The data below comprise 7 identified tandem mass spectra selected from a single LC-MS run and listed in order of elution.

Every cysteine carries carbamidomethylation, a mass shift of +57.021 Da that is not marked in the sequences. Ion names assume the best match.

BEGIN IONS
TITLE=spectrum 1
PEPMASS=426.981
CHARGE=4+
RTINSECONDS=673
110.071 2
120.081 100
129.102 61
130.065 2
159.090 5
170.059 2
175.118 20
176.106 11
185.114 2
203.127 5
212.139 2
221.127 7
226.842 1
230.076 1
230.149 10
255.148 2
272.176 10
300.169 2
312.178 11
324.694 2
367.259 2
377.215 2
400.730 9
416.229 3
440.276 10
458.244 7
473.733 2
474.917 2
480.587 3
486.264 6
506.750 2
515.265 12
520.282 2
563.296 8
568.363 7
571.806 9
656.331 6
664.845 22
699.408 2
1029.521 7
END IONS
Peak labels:
mz,ion
175.12,y(1)+
312.18,y(2)+
440.28,y(3)+
568.36,y(4)+
699.41,y(5)+
400.73,y(6)++
458.24,y(7)++
1029.52,y(8)+
515.27,y(8)++
571.81,y(9)++
664.85,y(10)++
486.26,y(11)+++
377.22,b(3)+
563.30,b(4)+
506.75,y(8)-NH3++
656.33,y(10)-NH3++
221.13,a(2)+
212.14,int TK-H2O
230.08,int ND
230.15,int TK
272.18,int WI-CO
300.17,int WI
416.23,int TKW
110.07,Imm-H
120.08,Imm-F
159.09,Imm-W
Top hit: FTKWINDTMKKHR - firm, 99%
Residues the ladder does not order: F1-T2

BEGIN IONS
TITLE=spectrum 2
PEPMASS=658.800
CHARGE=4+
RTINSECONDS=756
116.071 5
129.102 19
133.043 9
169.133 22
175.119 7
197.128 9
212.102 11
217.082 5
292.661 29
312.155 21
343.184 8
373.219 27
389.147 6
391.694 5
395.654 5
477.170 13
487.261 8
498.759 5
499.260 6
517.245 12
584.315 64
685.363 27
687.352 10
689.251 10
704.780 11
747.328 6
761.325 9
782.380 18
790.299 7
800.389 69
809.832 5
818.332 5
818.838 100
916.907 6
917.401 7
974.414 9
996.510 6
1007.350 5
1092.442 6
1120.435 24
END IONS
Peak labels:
mz,ion
175.12,y(1)+
373.22,y(3)+
487.26,y(4)+
584.32,y(5)+
292.66,y(5)++
685.36,y(6)+
343.18,y(6)++
800.39,y(7)+
996.51,y(9)+
498.76,y(9)++
477.17,b(3)+
689.25,b(5)+
790.30,b(6)+
395.65,b(6)++
1007.35,b(8)+
1120.44,b(9)+
704.78,b(11)++
761.33,b(12)++
818.84,b(13)++
916.91,b(15)++
974.41,b(16)++
782.38,y(7)-H2O+
391.69,y(7)-H2O++
809.83,b(13)-H2O++
1092.44,a(9)+
169.13,int PV-CO
197.13,int PV
212.10,int PN
217.08,int DT
312.16,int DPV
389.15,int CLD
517.25,int KCLD
133.04,Imm-C(cam)
499.26,y(9)++ iso1
917.40,b(15)++ iso1
Top hit: RCCPDTCGIKCLDPVDTPNPTR - firm, 99%
Residues the ladder does not order: R1-C3, P4-D5, C7-G8, K10-C11, P14-V15, P20-T21

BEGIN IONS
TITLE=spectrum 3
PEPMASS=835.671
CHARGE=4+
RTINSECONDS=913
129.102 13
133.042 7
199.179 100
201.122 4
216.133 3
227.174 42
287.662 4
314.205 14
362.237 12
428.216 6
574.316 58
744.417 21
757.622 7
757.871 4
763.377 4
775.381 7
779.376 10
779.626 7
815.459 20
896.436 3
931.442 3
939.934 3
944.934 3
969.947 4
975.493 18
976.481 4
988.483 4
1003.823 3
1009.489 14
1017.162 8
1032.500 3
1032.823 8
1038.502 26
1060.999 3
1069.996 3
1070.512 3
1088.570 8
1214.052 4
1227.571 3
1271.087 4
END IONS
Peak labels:
mz,ion
362.24,y(3)+
574.32,y(5)+
287.66,y(5)++
744.42,y(7)+
815.46,y(8)+
975.49,y(9)+
1088.57,y(10)+
896.44,y(16)++
1009.49,y(26)+++
1038.50,y(27)+++
227.17,b(2)+
314.21,b(3)+
129.10,y(1)-H2O+
199.18,a(2)+
201.12,int IS
216.13,int SK
133.04,Imm-C(cam)
Top hit: LISPQDCTKVYKDLLENSM(ox)LCAGIPDSKK - good, 90%
Residues the ladder does not order: P4-D13, L14-M19, G23-I24, P25-D26, S27-K29

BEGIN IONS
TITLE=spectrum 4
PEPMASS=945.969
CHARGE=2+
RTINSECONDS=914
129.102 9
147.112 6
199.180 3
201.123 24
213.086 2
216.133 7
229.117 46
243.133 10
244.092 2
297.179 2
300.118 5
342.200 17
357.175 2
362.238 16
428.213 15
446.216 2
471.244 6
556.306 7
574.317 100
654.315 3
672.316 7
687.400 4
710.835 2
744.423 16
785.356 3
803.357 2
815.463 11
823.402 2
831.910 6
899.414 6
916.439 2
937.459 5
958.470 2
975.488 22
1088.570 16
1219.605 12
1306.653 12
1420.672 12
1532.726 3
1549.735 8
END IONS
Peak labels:
mz,ion
147.11,y(1)+
362.24,y(3)+
574.32,y(5)+
687.40,y(6)+
744.42,y(7)+
815.46,y(8)+
975.49,y(9)+
1088.57,y(10)+
1219.61,y(11)+
1306.65,y(12)+
1420.67,y(13)+
1549.74,y(14)+
831.91,y(15)++
229.12,b(2)+
342.20,b(3)+
471.24,b(4)+
672.32,b(6)+
803.36,b(7)+
916.44,b(8)+
129.10,y(1)-H2O+
556.31,y(5)-H2O+
958.47,y(9)-NH3+
823.40,y(15)-NH3++
899.41,b(8)-NH3+
201.12,a(2)+
937.46,precursor-NH3++
213.09,int PD
216.13,int SK
243.13,int LE
244.09,int EN
300.12,int PDS
357.18,int LEN
428.21,int PDSK
Top hit: DLLENSMLCAGIPDSKK - firm, 99%
Residues the ladder does not order: D1-L2, P13-D14, S15-K16

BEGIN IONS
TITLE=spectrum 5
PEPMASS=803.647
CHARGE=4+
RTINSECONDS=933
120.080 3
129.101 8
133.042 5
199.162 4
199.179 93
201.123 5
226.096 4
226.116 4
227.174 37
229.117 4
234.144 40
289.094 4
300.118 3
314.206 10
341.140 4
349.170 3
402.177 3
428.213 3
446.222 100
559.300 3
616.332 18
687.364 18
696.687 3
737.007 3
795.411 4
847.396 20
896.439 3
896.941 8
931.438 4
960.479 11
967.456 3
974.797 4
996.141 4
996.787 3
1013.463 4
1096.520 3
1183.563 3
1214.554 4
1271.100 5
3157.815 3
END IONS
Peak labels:
mz,ion
234.14,y(2)+
349.17,y(3)+
446.22,y(4)+
616.33,y(6)+
687.36,y(7)+
847.40,y(8)+
960.48,y(9)+
227.17,b(2)+
314.21,b(3)+
129.10,y(1)-H2O+
428.21,y(4)-H2O+
1271.10,y(22)-NH3++
199.18,a(2)+
201.12,int IS
226.12,int PQ
229.12,int DL
289.09,int CAG
300.12,int PDS
402.18,int LCAG
133.04,Imm-C(cam)
Top hit: LISPQDCTKVYKDLLENSM(ox)LCAGIPDSK - good, 90%
Residues the ladder does not order: P4-M19, G23-I24, S27-K28

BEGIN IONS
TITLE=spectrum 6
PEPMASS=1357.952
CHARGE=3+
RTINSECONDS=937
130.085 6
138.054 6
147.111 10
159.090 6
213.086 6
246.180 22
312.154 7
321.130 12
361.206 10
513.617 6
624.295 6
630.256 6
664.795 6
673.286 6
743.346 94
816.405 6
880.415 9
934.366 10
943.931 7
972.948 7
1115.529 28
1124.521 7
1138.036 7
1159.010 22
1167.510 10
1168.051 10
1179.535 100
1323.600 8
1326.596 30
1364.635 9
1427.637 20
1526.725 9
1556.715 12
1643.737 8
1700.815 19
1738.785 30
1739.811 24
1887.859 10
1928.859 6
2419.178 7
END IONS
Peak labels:
mz,ion
147.11,y(1)+
246.18,y(2)+
361.21,y(3)+
880.42,y(7)+
1179.54,y(10)+
1326.60,y(11)+
1427.64,y(12)+
1526.73,y(13)+
1738.79,y(15)+
1887.86,y(34)++
743.35,b(6)+
1556.72,b(14)+
1643.74,b(15)+
943.93,b(17)++
1167.51,b(22)++
130.09,y(1)-NH3+
1115.53,y(10)-CH4SO+
1159.01,b(22)-NH3++
1364.64,b(26)-H2O++
213.09,int PD
312.15,int PDV
159.09,Imm-W
Top hit: LPSRCEPPGTTCTVSGWGTTTSPDVTFPSDLM(ox)CVDVK - good, 90%
Residues the ladder does not order: L1-S3, R4-E6, P7-V14, G16-W17, G18-S22, P23-D24, P28-D30, L31-V34

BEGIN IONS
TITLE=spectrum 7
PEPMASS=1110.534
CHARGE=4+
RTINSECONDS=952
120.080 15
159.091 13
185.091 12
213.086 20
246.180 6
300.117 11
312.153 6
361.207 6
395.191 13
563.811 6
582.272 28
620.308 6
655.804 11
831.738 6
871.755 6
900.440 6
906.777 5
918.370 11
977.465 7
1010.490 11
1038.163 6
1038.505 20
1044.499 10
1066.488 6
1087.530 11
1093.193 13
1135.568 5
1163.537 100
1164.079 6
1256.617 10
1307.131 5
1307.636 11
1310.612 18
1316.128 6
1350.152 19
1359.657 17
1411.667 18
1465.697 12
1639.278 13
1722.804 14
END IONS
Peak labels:
mz,ion
246.18,y(2)+
361.21,y(3)+
620.31,y(5)+
1066.49,y(9)+
1163.54,y(10)+
582.27,y(10)++
1310.61,y(11)+
655.80,y(11)++
1411.67,y(12)+
1722.80,y(15)+
563.81,b(9)++
1135.57,b(20)++
1164.08,b(21)++
1256.62,b(23)-NH3++
1307.13,b(24)-NH3++
1350.15,b(25)-H2O++
185.09,int PS
213.09,int PD
300.12,int SPD
312.15,int PDV
120.08,Imm-F
159.09,Imm-W
1307.64,b(24)-NH3++ iso1
Top hit: KVRLPSRCEPPGTTCTVSGWGTTTSPDVTFPSDLMCVDVK - good, 90%
Residues the ladder does not order: K1-E9, P10-W20, T22-S25, P26-V28, S32-M35, C36-V37, V39-K40

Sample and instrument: Source organism: Homo sapiens. Development of a multiplex selected reaction monitoring assay for 15 human tissue kallikreins using synthetic heavy-labeled peptides. Performance was tested on several mass spectrometers and on seminal plasma, sweat and cervico-vaginal fluid. Digestion protease: trypsin. MS2 fragmentation method: HCD.